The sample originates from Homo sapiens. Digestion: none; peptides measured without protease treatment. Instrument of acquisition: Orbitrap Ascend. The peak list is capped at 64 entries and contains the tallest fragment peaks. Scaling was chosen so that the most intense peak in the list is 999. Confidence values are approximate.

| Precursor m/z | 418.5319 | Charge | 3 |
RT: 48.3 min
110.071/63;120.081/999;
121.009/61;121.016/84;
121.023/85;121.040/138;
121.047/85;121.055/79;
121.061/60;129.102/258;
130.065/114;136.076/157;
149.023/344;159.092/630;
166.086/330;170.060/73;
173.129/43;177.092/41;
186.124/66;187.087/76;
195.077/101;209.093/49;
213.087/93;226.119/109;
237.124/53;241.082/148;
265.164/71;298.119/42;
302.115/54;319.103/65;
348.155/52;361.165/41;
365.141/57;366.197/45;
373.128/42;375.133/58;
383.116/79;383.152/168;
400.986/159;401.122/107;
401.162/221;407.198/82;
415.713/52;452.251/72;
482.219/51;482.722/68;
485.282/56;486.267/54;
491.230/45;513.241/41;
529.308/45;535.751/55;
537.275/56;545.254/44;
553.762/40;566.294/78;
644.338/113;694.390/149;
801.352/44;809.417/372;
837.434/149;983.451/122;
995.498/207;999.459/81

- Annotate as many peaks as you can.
  120.081 is immonium F, 159.092 is immonium W, 809.417 is y7, 166.086 is y1, 995.498 is y8, 694.390 is y6, 241.082 is b2-H2O, 999.459 is b8-H2O, 566.294 is y5, 452.251 is y4, 535.751 is b9-H2O++, 486.267 is internal DKNK, 302.115 is internal WD, 237.124 is y2, 553.762 is y9-H2O++

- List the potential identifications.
  EEWDKNKSAF [99%]

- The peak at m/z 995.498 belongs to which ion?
  It is y8 at m/z 995.498: the last 8 residues (WDKNKSAF), charge 1+.